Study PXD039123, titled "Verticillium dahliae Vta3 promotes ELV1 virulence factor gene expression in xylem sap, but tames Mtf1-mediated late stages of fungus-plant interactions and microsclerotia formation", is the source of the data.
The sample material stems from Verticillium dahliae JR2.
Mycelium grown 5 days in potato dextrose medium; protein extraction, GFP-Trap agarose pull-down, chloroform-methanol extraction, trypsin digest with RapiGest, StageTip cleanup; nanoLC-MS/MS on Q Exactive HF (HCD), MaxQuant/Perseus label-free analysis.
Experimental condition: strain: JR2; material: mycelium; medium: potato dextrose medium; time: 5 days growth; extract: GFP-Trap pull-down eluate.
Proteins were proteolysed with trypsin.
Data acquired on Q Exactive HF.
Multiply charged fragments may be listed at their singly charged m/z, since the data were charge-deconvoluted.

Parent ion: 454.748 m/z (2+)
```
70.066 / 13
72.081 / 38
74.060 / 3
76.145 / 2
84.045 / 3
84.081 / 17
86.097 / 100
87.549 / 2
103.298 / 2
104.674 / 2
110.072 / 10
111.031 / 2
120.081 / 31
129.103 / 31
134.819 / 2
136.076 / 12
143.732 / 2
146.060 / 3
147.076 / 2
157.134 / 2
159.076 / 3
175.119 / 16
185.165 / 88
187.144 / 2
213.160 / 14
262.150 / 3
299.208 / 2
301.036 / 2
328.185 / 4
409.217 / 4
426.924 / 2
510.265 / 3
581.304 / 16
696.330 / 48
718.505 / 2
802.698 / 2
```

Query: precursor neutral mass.
Taking the proton mass 1.00728 off the m/z and then multiplying by 2 gives 907.481 Da.

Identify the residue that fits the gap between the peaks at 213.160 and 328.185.
The residue matching the gap of 115.025 is aspartate (D), residue mass 115.027.

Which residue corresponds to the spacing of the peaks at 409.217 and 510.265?
Measured gap 101.048 versus residue mass 101.048: a match to threonine (T).

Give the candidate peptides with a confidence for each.
LVDATFSR (confidence 0.90)

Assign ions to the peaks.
[(72.081, "imm V"), (74.060, "imm T"), (86.097, "imm L/I"), (120.081, "imm F"), (175.119, "y1"), (185.165, "a2"), (213.160, "b2"), (262.150, "y2"), (328.185, "b3"), (409.217, "y3"), (510.265, "y4"), (581.304, "y5"), (696.330, "y6")]